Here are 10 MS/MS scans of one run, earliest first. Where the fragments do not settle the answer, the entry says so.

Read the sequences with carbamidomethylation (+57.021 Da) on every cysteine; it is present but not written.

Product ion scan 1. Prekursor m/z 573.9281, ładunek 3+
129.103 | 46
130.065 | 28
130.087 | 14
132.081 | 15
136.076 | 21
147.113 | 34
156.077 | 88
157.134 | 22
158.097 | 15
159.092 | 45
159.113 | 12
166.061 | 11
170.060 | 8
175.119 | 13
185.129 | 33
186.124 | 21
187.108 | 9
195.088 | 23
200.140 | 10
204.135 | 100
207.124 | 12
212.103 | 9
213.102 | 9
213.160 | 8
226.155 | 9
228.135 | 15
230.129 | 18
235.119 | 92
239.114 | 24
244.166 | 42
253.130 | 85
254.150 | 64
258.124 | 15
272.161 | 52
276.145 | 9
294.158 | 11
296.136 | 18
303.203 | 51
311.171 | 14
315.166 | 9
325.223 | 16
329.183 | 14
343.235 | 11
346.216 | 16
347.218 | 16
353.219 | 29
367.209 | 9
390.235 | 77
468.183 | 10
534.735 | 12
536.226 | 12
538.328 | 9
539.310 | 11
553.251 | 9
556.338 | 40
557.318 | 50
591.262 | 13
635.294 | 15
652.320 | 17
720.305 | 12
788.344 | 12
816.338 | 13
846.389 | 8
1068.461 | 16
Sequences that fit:
  WATHGVPNHENSHPH: secure
Fragment assignments:
129.103 | 46 ?
130.065 | 28 ?
130.087 | 14 ?
132.081 | 15 ?
136.076 | 21 ?
147.113 | 34 ?
156.077 | 88 y1
157.134 | 22 ?
158.097 | 15 ?
159.092 | 45 immonium W
159.113 | 12 ?
166.061 | 11 ?
170.060 | 8 ?
175.119 | 13 ?
185.129 | 33 ?
186.124 | 21 ?
187.108 | 9 ?
195.088 | 23 ?
200.140 | 10 ?
204.135 | 100 ?
207.124 | 12 ?
212.103 | 9 ?
213.102 | 9 ?
213.160 | 8 ?
226.155 | 9 ?
228.135 | 15 ?
230.129 | 18 a2
235.119 | 92 y2-H2O
239.114 | 24 y4(2+)
244.166 | 42 ?
253.130 | 85 y2
254.150 | 64 int(GVP)
258.124 | 15 b2
272.161 | 52 ?
276.145 | 9 ?
294.158 | 11 int(HGV)
296.136 | 18 y5(2+)
303.203 | 51 ?
311.171 | 14 int(VPN)
315.166 | 9 ?
325.223 | 16 ?
329.183 | 14 ?
343.235 | 11 ?
346.216 | 16 ?
347.218 | 16 ?
353.219 | 29 ?
367.209 | 9 ?
390.235 | 77 ?
468.183 | 10 int(HENS)
534.735 | 12 y9(2+)
536.226 | 12 ?
538.328 | 9 ?
539.310 | 11 ?
553.251 | 9 b5
556.338 | 40 ?
557.318 | 50 ?
591.262 | 13 y5
635.294 | 15 ?
652.320 | 17 b6
720.305 | 12 y6
788.344 | 12 ?
816.338 | 13 ?
846.389 | 8 b8-NH3
1068.461 | 16 y9

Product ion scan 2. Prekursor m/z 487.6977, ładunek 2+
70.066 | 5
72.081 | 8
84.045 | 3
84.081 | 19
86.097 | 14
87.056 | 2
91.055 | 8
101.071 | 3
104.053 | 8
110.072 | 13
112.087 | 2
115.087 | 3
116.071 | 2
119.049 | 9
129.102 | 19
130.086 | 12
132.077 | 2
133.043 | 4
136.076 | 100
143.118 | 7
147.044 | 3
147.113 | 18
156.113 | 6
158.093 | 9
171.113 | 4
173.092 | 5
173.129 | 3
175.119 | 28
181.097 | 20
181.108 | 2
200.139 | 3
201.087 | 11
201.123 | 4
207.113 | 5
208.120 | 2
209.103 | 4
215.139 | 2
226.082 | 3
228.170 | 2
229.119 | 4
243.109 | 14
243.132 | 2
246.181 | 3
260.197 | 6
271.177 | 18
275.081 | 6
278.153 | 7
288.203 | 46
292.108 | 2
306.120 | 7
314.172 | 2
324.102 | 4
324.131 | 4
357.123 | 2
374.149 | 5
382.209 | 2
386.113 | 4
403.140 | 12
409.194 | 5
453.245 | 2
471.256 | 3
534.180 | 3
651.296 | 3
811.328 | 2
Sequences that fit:
  YCNQMMK: favoured
Fragment assignments:
70.066 | 5 ?
72.081 | 8 ?
84.045 | 3 immonium Q-NH3
84.081 | 19 immonium K-NH3
86.097 | 14 ?
87.056 | 2 immonium N
91.055 | 8 ?
101.071 | 3 immonium Q
104.053 | 8 immonium M
110.072 | 13 ?
112.087 | 2 ?
115.087 | 3 ?
116.071 | 2 ?
119.049 | 9 ?
129.102 | 19 y1-H2O
130.086 | 12 y1-NH3
132.077 | 2 ?
133.043 | 4 immonium C(cam)
136.076 | 100 immonium Y
143.118 | 7 ?
147.044 | 3 ?
147.113 | 18 y1
156.113 | 6 ?
158.093 | 9 ?
171.113 | 4 ?
173.092 | 5 ?
173.129 | 3 ?
175.119 | 28 ?
181.097 | 20 ?
181.108 | 2 ?
200.139 | 3 ?
201.087 | 11 ?
201.123 | 4 ?
207.113 | 5 ?
208.120 | 2 ?
209.103 | 4 ?
215.139 | 2 ?
226.082 | 3 ?
228.170 | 2 ?
229.119 | 4 ?
243.109 | 14 ?
243.132 | 2 ?
246.181 | 3 ?
260.197 | 6 ?
271.177 | 18 ?
275.081 | 6 ?
278.153 | 7 y2
288.203 | 46 ?
292.108 | 2 ?
306.120 | 7 ?
314.172 | 2 ?
324.102 | 4 b2
324.131 | 4 ?
357.123 | 2 ?
374.149 | 5 int(NQM)
382.209 | 2 ?
386.113 | 4 ?
403.140 | 12 int(CNQ)
409.194 | 5 y3
453.245 | 2 ?
471.256 | 3 ?
534.180 | 3 int(CNQM)
651.296 | 3 y5
811.328 | 2 y6

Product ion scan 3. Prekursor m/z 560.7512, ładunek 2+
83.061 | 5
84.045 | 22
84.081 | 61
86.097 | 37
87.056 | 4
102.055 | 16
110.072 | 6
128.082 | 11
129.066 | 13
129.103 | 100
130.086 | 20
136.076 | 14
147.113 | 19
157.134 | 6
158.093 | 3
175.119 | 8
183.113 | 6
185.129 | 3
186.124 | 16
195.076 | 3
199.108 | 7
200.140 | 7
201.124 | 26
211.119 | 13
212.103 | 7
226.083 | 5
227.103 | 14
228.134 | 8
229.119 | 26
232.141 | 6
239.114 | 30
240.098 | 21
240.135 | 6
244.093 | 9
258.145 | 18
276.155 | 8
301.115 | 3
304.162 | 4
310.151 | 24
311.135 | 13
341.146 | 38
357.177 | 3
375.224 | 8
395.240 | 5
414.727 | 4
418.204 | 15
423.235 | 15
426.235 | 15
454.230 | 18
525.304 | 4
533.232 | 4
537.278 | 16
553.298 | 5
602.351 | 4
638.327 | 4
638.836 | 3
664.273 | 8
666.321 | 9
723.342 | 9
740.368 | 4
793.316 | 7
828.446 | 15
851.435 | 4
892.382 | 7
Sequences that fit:
  VEVEMN(deam)GEGR: probable
Fragment assignments:
83.061 | 5 ?
84.045 | 22 immonium E-H2O
84.081 | 61 ?
86.097 | 37 ?
87.056 | 4 ?
102.055 | 16 immonium E
110.072 | 6 ?
128.082 | 11 ?
129.066 | 13 ?
129.103 | 100 ?
130.086 | 20 ?
136.076 | 14 ?
147.113 | 19 ?
157.134 | 6 ?
158.093 | 3 y1-NH3
175.119 | 8 y1
183.113 | 6 ?
185.129 | 3 ?
186.124 | 16 ?
195.076 | 3 ?
199.108 | 7 ?
200.140 | 7 ?
201.124 | 26 a2
211.119 | 13 ?
212.103 | 7 ?
226.083 | 5 ?
227.103 | 14 ?
228.134 | 8 ?
229.119 | 26 b2
232.141 | 6 y2
239.114 | 30 ?
240.098 | 21 ?
240.135 | 6 ?
244.093 | 9 ?
258.145 | 18 ?
276.155 | 8 ?
301.115 | 3 ?
304.162 | 4 ?
310.151 | 24 ?
311.135 | 13 ?
341.146 | 38 ?
357.177 | 3 ?
375.224 | 8 ?
395.240 | 5 ?
414.727 | 4 ?
418.204 | 15 y4
423.235 | 15 ?
426.235 | 15 ?
454.230 | 18 ?
525.304 | 4 ?
533.232 | 4 y5
537.278 | 16 ?
553.298 | 5 ?
602.351 | 4 ?
638.327 | 4 ?
638.836 | 3 ?
664.273 | 8 y6
666.321 | 9 ?
723.342 | 9 ?
740.368 | 4 ?
793.316 | 7 y7
828.446 | 15 ?
851.435 | 4 ?
892.382 | 7 y8

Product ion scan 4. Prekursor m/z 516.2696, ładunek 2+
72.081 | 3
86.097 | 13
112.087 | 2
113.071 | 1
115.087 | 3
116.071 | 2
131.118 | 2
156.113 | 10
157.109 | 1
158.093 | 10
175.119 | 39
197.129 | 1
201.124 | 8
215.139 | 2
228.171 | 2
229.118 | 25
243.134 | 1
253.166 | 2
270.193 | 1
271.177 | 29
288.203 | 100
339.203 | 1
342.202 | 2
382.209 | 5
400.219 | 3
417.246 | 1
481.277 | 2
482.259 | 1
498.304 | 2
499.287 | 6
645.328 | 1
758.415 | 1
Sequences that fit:
  ICLNGAEVR: uncertain
Fragment assignments:
72.081 | 3 immonium V
86.097 | 13 immonium L/I
112.087 | 2 immonium R-NH3
113.071 | 1 ?
115.087 | 3 ?
116.071 | 2 ?
131.118 | 2 ?
156.113 | 10 ?
157.109 | 1 y1-H2O
158.093 | 10 y1-NH3
175.119 | 39 y1
197.129 | 1 ?
201.124 | 8 ?
215.139 | 2 ?
228.171 | 2 ?
229.118 | 25 ?
243.134 | 1 ?
253.166 | 2 ?
270.193 | 1 ?
271.177 | 29 ?
288.203 | 100 ?
339.203 | 1 ?
342.202 | 2 ?
382.209 | 5 ?
400.219 | 3 ?
417.246 | 1 ?
481.277 | 2 ?
482.259 | 1 ?
498.304 | 2 ?
499.287 | 6 ?
645.328 | 1 y6
758.415 | 1 y7

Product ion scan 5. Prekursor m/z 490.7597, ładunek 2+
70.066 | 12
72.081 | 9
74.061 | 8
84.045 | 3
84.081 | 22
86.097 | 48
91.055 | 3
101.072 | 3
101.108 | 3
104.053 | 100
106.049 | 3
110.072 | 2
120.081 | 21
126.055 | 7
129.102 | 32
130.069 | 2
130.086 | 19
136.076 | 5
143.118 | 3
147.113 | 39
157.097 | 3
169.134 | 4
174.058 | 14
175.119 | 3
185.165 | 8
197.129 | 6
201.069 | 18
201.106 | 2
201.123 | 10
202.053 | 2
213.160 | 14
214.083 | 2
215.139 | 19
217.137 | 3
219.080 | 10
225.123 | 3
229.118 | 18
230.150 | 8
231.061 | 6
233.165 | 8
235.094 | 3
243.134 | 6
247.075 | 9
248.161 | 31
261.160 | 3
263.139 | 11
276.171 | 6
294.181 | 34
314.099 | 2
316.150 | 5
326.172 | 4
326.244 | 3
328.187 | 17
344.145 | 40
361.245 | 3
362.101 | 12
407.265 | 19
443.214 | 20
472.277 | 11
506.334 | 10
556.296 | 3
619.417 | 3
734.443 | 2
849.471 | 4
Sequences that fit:
  MDDIVLFK: secure
Fragment assignments:
70.066 | 12 ?
72.081 | 9 immonium V
74.061 | 8 ?
84.045 | 3 ?
84.081 | 22 immonium K-NH3
86.097 | 48 immonium L/I
91.055 | 3 ?
101.072 | 3 ?
101.108 | 3 immonium K
104.053 | 100 immonium M
106.049 | 3 ?
110.072 | 2 ?
120.081 | 21 immonium F
126.055 | 7 ?
129.102 | 32 y1-H2O
130.069 | 2 ?
130.086 | 19 y1-NH3
136.076 | 5 ?
143.118 | 3 ?
147.113 | 39 y1
157.097 | 3 ?
169.134 | 4 ?
174.058 | 14 ?
175.119 | 3 ?
185.165 | 8 int(IV-CO)
197.129 | 6 ?
201.069 | 18 ?
201.106 | 2 ?
201.123 | 10 int(DI-CO)
202.053 | 2 ?
213.160 | 14 int(IV)
214.083 | 2 ?
215.139 | 19 ?
217.137 | 3 ?
219.080 | 10 a2
225.123 | 3 ?
229.118 | 18 int(DI)
230.150 | 8 ?
231.061 | 6 int(DD)
233.165 | 8 int(LF-CO)
235.094 | 3 ?
243.134 | 6 ?
247.075 | 9 b2
248.161 | 31 ?
261.160 | 3 int(LF)
263.139 | 11 ?
276.171 | 6 y2-H2O
294.181 | 34 y2
314.099 | 2 ?
316.150 | 5 ?
326.172 | 4 ?
326.244 | 3 int(IVL)
328.187 | 17 int(DIV)
344.145 | 40 int(DDI)
361.245 | 3 ?
362.101 | 12 b3
407.265 | 19 y3
443.214 | 20 int(DDIV)
472.277 | 11 ?
506.334 | 10 y4
556.296 | 3 ?
619.417 | 3 y5
734.443 | 2 y6
849.471 | 4 y7

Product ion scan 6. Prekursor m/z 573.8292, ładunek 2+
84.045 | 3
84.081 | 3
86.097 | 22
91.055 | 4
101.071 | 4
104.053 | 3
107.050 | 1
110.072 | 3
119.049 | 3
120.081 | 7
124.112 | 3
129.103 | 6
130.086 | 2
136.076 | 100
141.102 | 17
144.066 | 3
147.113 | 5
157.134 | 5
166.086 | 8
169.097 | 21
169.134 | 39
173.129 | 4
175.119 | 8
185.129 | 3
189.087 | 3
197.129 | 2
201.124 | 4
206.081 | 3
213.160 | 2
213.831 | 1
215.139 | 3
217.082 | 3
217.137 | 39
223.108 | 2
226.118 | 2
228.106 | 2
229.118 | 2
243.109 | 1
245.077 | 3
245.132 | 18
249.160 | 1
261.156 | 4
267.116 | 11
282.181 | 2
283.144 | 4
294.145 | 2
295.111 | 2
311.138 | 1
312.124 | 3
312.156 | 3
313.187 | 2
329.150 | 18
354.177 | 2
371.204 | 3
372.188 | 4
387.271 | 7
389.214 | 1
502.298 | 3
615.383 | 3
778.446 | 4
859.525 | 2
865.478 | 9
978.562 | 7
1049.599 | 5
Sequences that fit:
  PALSYLDIVR: secure
Fragment assignments:
84.045 | 3 ?
84.081 | 3 ?
86.097 | 22 immonium L/I
91.055 | 4 ?
101.071 | 4 ?
104.053 | 3 ?
107.050 | 1 ?
110.072 | 3 ?
119.049 | 3 ?
120.081 | 7 ?
124.112 | 3 ?
129.103 | 6 ?
130.086 | 2 ?
136.076 | 100 immonium Y
141.102 | 17 a2
144.066 | 3 ?
147.113 | 5 ?
157.134 | 5 int(AL-CO)
166.086 | 8 ?
169.097 | 21 b2
169.134 | 39 ?
173.129 | 4 int(LS-CO)
175.119 | 8 y1
185.129 | 3 int(AL)
189.087 | 3 ?
197.129 | 2 ?
201.124 | 4 int(LS)
206.081 | 3 ?
213.160 | 2 int(IV)
213.831 | 1 ?
215.139 | 3 ?
217.082 | 3 ?
217.137 | 39 ?
223.108 | 2 ?
226.118 | 2 ?
228.106 | 2 ?
229.118 | 2 int(LD)
243.109 | 1 ?
245.077 | 3 ?
245.132 | 18 ?
249.160 | 1 ?
261.156 | 4 ?
267.116 | 11 ?
282.181 | 2 b3
283.144 | 4 ?
294.145 | 2 ?
295.111 | 2 ?
311.138 | 1 ?
312.124 | 3 ?
312.156 | 3 ?
313.187 | 2 ?
329.150 | 18 ?
354.177 | 2 ?
371.204 | 3 ?
372.188 | 4 ?
387.271 | 7 y3
389.214 | 1 ?
502.298 | 3 y4
615.383 | 3 y5
778.446 | 4 y6
859.525 | 2 ?
865.478 | 9 y7
978.562 | 7 y8
1049.599 | 5 y9

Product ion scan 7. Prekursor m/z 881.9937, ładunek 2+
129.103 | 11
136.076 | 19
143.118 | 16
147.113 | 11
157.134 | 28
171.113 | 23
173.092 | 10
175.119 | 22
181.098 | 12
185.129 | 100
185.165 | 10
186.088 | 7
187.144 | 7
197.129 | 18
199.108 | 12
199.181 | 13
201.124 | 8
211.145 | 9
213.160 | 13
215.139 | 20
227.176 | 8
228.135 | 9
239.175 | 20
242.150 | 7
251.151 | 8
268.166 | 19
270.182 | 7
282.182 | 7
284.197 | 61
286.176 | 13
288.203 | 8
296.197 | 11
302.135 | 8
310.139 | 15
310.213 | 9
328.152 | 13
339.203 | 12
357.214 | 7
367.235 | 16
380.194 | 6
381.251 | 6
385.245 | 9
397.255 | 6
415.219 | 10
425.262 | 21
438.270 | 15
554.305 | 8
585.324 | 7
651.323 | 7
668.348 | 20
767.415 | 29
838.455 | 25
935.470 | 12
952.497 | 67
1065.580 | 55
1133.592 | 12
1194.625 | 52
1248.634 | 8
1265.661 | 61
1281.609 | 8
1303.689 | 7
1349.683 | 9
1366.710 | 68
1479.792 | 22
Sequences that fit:
  IAVLTAEINAVNEHLR: secure
Fragment assignments:
129.103 | 11 ?
136.076 | 19 ?
143.118 | 16 int(AV-CO)
147.113 | 11 ?
157.134 | 28 a2
171.113 | 23 int(AV)
173.092 | 10 int(TA)
175.119 | 22 y1
181.098 | 12 ?
185.129 | 100 b2
185.165 | 10 int(VL-CO)
186.088 | 7 int(NA)
187.144 | 7 int(LT-CO)
197.129 | 18 int(LT-H2O)
199.108 | 12 ?
199.181 | 13 ?
201.124 | 8 ?
211.145 | 9 ?
213.160 | 13 int(VL)
215.139 | 20 int(LT)
227.176 | 8 ?
228.135 | 9 int(IN)
239.175 | 20 ?
242.150 | 7 ?
251.151 | 8 int(HL)
268.166 | 19 int(LTA-H2O)
270.182 | 7 ?
282.182 | 7 ?
284.197 | 61 b3
286.176 | 13 int(LTA)
288.203 | 8 y2
296.197 | 11 ?
302.135 | 8 int(TAE)
310.139 | 15 ?
310.213 | 9 ?
328.152 | 13 ?
339.203 | 12 ?
357.214 | 7 ?
367.235 | 16 ?
380.194 | 6 int(EHL)
381.251 | 6 ?
385.245 | 9 int(AVLT)
397.255 | 6 ?
415.219 | 10 int(LTAE)
425.262 | 21 y3
438.270 | 15 ?
554.305 | 8 y4
585.324 | 7 ?
651.323 | 7 y5-NH3
668.348 | 20 y5
767.415 | 29 y6
838.455 | 25 y7
935.470 | 12 y8-NH3
952.497 | 67 y8
1065.580 | 55 y9
1133.592 | 12 ?
1194.625 | 52 y10
1248.634 | 8 y11-NH3
1265.661 | 61 y11
1281.609 | 8 ?
1303.689 | 7 ?
1349.683 | 9 y12-NH3
1366.710 | 68 y12
1479.792 | 22 y13

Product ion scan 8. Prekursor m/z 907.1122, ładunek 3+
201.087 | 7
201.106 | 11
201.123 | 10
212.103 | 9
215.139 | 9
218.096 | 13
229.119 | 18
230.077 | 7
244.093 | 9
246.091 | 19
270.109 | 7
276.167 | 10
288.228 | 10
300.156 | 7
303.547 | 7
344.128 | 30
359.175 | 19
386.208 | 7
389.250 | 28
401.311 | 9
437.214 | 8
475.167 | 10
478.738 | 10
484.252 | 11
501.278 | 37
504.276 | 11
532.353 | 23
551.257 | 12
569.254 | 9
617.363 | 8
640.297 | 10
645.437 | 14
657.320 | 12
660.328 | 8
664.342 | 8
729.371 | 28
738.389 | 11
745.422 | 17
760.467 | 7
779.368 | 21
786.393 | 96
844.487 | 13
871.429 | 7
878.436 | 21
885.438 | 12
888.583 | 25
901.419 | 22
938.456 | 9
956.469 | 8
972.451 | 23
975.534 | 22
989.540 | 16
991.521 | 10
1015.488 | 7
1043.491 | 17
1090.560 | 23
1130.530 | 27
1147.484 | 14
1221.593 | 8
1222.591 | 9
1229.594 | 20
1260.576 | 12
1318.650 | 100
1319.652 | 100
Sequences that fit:
  QTIQDAIDAAESGVPMDMVQIDLTR selected as M+2: secure
Fragment assignments:
201.087 | 7 ?
201.106 | 11 ?
201.123 | 10 ?
212.103 | 9 b2-H2O
215.139 | 9 ?
218.096 | 13 ?
229.119 | 18 ?
230.077 | 7 ?
244.093 | 9 ?
246.091 | 19 ?
270.109 | 7 ?
276.167 | 10 y2
288.228 | 10 ?
300.156 | 7 int(DAI)
303.547 | 7 ?
344.128 | 30 int(PMD)
359.175 | 19 int(MVQ)
386.208 | 7 ?
389.250 | 28 y3
401.311 | 9 ?
437.214 | 8 ?
475.167 | 10 int(PMDM)
478.738 | 10 ?
484.252 | 11 ?
501.278 | 37 ?
504.276 | 11 y4
532.353 | 23 ?
551.257 | 12 ?
569.254 | 9 b5-NH3
617.363 | 8 y5
640.297 | 10 b6-NH3
645.437 | 14 ?
657.320 | 12 b6
660.328 | 8 ?
664.342 | 8 ?
729.371 | 28 ?
738.389 | 11 ?
745.422 | 17 y6
760.467 | 7 ?
779.368 | 21 ?
786.393 | 96 ?
844.487 | 13 y7
871.429 | 7 ?
878.436 | 21 ?
885.438 | 12 b8
888.583 | 25 ?
901.419 | 22 ?
938.456 | 9 b9-H2O
956.469 | 8 b9
972.451 | 23 ?
975.534 | 22 y8
989.540 | 16 ?
991.521 | 10 ?
1015.488 | 7 ?
1043.491 | 17 ?
1090.560 | 23 y9
1130.530 | 27 ?
1147.484 | 14 ?
1221.593 | 8 y10
1222.591 | 9 y10 isotope
1229.594 | 20 ?
1260.576 | 12 ?
1318.650 | 100 y11
1319.652 | 100 y11 isotope

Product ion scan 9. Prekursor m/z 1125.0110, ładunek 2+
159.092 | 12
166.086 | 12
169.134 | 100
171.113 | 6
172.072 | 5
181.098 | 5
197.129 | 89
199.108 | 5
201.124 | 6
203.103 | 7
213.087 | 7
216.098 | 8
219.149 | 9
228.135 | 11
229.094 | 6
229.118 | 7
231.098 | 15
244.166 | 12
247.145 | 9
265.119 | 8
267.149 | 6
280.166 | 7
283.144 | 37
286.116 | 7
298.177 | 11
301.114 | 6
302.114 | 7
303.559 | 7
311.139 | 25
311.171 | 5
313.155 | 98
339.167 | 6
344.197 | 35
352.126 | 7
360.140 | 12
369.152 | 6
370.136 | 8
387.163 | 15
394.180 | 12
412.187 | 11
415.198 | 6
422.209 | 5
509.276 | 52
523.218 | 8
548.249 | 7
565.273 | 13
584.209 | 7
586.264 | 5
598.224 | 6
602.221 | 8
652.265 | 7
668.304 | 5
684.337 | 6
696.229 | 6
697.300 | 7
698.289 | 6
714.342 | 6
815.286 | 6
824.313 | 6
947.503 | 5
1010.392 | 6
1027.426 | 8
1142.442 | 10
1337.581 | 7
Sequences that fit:
  FYTEEGNWDLVGNNTPVFF: probable
Fragment assignments:
159.092 | 12 immonium W
166.086 | 12 y1
169.134 | 100 ?
171.113 | 6 ?
172.072 | 5 ?
181.098 | 5 ?
197.129 | 89 ?
199.108 | 5 ?
201.124 | 6 ?
203.103 | 7 ?
213.087 | 7 ?
216.098 | 8 ?
219.149 | 9 ?
228.135 | 11 ?
229.094 | 6 ?
229.118 | 7 ?
231.098 | 15 ?
244.166 | 12 ?
247.145 | 9 ?
265.119 | 8 ?
267.149 | 6 ?
280.166 | 7 int(TPV-H2O)
283.144 | 37 a2
286.116 | 7 int(GNN)
298.177 | 11 int(TPV)
301.114 | 6 int(EGN)
302.114 | 7 ?
303.559 | 7 ?
311.139 | 25 b2
311.171 | 5 ?
313.155 | 98 y2
339.167 | 6 ?
344.197 | 35 int(PVF)
352.126 | 7 ?
360.140 | 12 int(TEE)
369.152 | 6 ?
370.136 | 8 ?
387.163 | 15 int(GNNT)
394.180 | 12 b3-H2O
412.187 | 11 b3
415.198 | 6 int(WDL)
422.209 | 5 ?
509.276 | 52 y4
523.218 | 8 b4-H2O
548.249 | 7 ?
565.273 | 13 ?
584.209 | 7 ?
586.264 | 5 ?
598.224 | 6 ?
602.221 | 8 ?
652.265 | 7 b5-H2O
668.304 | 5 ?
684.337 | 6 ?
696.229 | 6 ?
697.300 | 7 ?
698.289 | 6 ?
714.342 | 6 ?
815.286 | 6 ?
824.313 | 6 b7-NH3
947.503 | 5 ?
1010.392 | 6 b8-NH3
1027.426 | 8 b8
1142.442 | 10 b9
1337.581 | 7 b11-NH3

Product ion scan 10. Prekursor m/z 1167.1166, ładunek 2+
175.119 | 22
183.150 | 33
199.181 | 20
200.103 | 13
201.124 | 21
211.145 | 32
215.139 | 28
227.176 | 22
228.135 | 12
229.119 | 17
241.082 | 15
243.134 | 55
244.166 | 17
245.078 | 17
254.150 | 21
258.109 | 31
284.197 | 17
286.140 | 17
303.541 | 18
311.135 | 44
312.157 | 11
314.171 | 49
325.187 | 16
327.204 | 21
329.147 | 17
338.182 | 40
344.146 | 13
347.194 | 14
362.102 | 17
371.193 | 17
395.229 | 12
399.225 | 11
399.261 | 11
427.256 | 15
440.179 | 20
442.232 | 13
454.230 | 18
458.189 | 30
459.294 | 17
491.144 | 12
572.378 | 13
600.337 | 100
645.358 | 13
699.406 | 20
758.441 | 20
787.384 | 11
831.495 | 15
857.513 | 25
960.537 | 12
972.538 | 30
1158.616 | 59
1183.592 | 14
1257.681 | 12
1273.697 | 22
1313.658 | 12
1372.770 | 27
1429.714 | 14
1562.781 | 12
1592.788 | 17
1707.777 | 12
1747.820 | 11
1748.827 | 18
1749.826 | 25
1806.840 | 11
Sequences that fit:
  EAQEIYNIVLEAETSAIQAIK: probable
Fragment assignments:
175.119 | 22 ?
183.150 | 33 ?
199.181 | 20 ?
200.103 | 13 ?
201.124 | 21 ?
211.145 | 32 ?
215.139 | 28 ?
227.176 | 22 ?
228.135 | 12 ?
229.119 | 17 ?
241.082 | 15 ?
243.134 | 55 ?
244.166 | 17 ?
245.078 | 17 ?
254.150 | 21 ?
258.109 | 31 ?
284.197 | 17 ?
286.140 | 17 ?
303.541 | 18 ?
311.135 | 44 b3-H2O
312.157 | 11 ?
314.171 | 49 int(LEA)
325.187 | 16 ?
327.204 | 21 int(NIV)
329.147 | 17 b3
338.182 | 40 ?
344.146 | 13 ?
347.194 | 14 ?
362.102 | 17 ?
371.193 | 17 int(QEI)
395.229 | 12 ?
399.225 | 11 ?
399.261 | 11 ?
427.256 | 15 ?
440.179 | 20 b4-H2O
442.232 | 13 int(AQEI)
454.230 | 18 ?
458.189 | 30 b4
459.294 | 17 y4
491.144 | 12 ?
572.378 | 13 y5
600.337 | 100 ?
645.358 | 13 ?
699.406 | 20 ?
758.441 | 20 ?
787.384 | 11 ?
831.495 | 15 y8
857.513 | 25 ?
960.537 | 12 y9
972.538 | 30 ?
1158.616 | 59 ?
1183.592 | 14 ?
1257.681 | 12 ?
1273.697 | 22 y12
1313.658 | 12 ?
1372.770 | 27 y13
1429.714 | 14 ?
1562.781 | 12 ?
1592.788 | 17 ?
1707.777 | 12 ?
1747.820 | 11 ?
1748.827 | 18 ?
1749.826 | 25 ?
1806.840 | 11 ?

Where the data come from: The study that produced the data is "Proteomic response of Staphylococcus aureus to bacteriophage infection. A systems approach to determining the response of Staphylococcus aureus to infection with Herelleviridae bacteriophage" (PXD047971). The analysed material came from Staphylococcus aureus. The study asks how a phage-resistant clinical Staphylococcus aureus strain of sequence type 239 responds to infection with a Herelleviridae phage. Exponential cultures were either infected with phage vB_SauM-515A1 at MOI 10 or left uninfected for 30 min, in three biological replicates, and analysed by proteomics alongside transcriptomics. Sample conditions: strain: SA191REV (sequence type 239); material: cells; medium: LB. Cleavage enzyme: trypsin. Measured on Q Exactive HF.